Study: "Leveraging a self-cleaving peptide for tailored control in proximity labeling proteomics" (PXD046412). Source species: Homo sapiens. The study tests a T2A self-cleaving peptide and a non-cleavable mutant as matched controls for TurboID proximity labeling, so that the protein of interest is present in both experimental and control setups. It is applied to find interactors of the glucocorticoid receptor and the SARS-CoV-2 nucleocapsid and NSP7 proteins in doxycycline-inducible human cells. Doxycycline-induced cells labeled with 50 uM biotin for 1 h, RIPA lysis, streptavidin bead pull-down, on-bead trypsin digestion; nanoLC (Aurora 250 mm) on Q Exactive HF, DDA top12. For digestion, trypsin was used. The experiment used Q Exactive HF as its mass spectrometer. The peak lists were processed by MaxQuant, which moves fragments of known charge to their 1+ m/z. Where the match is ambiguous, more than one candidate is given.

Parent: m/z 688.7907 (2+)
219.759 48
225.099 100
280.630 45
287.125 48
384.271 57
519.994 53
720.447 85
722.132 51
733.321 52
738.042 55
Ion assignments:
b2 225.099
Peptide call: SHM(+15.99)DDLNSENAK, probability 60% / anything else, probability 40%